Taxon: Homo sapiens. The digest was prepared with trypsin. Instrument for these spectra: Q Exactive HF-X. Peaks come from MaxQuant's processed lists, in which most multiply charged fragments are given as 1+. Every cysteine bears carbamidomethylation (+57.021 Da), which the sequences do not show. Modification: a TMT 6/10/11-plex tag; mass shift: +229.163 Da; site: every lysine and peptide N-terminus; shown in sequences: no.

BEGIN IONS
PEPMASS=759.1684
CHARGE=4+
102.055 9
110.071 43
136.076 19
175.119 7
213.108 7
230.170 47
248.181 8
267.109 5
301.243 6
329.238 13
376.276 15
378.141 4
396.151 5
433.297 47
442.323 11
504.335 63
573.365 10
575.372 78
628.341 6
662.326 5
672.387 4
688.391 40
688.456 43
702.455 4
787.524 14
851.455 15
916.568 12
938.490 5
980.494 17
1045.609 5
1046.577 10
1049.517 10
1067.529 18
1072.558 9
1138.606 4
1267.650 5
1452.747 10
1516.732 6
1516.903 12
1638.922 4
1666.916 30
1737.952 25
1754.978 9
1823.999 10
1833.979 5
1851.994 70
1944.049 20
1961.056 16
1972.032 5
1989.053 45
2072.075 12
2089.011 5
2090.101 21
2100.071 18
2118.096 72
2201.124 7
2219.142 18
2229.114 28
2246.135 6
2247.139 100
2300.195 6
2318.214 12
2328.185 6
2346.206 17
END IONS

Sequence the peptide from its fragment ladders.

With a charge of 4+, the precursor at m/z 759.1684 amounts to 3032.644 Da as a neutral molecule.

The y series goes from the C-terminus, and its starting value is water plus a proton (19.018):
y1 376.276: +357.258 = K(+229.16)
y2 433.297: +57.021 = G
y3 504.335: +71.038 = A
y4 575.372: +71.037 = A
y5 688.456: +113.084 = L/I
y6 787.524: +99.068 = V
y7 916.568: +129.044 = E
y8 1045.609: +129.041 = E
From the last y ion to the intact peptide (MH+): 1988.04 = a stretch that the mass alone does not identify

Stepping through the b ions from the N-terminus, beginning from a proton (1.007):
b1 329.238: +328.231 = V with the terminal +229.16
b2 442.323: +113.085 = L/I
b3 573.365: +131.042 = M
b4 688.391: +115.026 = D
b5 851.455: +163.064 = Y
b6 980.494: +129.039 = E
b7 1067.529: +87.035 = S
b 1666.916: +599.387 = a stretch that the mass alone does not identify
b 1737.952: +71.036 = A
b 1851.994: +114.042 = N
b 1989.053: +137.059 = H
b 2118.096: +129.043 = E
b 2247.139: +129.043 = E
b 2346.206: +99.067 = V

Reading, N- to C-terminus: VLMDYES[gap 599.387]ANHEEVLAAGK (unresolved stretches are given as masses). L stands for leucine or isoleucine, which have the same mass.

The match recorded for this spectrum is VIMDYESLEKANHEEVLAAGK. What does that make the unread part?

LEK(tmt) weighs 599.385, for the gap of 599.387.
Total: 3032.646 Da calculated, 3032.644 Da from the precursor.

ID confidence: 99%
Fragment annotation: 102.055 is imm. E; 110.071 is imm. H; 136.076 is imm. Y; 230.170 is cleaved tag; 267.109 is int(HE); 301.243 is a1+; 329.238 is b1+; 376.276 is y1+; 378.141 is int(HEE-H2O); 396.151 is int(HEE); 433.297 is y2+; 442.323 is b2+; 504.335 is y3+; 573.365 is b3+; 575.372 is y4+; 672.387 is int(EKAN); 688.391 is b4+; 688.456 is y5+; 787.524 is y6+; 851.455 is b5+; 916.568 is y7+; 980.494 is b6+; 1045.609 is y8+; 1049.517 is b7-H2O+; 1067.529 is b7+; 1638.922 is a10+; 1666.916 is b10+; 1737.952 is b11+; 1823.999 is a12+; 1833.979 is b12-H2O+; 1851.994 is b12+; 1961.056 is a13+; 1972.032 is b13-NH3+; 1989.053 is b13+; 2090.101 is a14+; 2100.071 is b14-H2O+; 2118.096 is b14+; 2219.142 is a15+; 2229.114 is b15-H2O+; 2247.139 is b15+; 2318.214 is a16+; 2328.185 is b16-H2O+; 2346.206 is b16+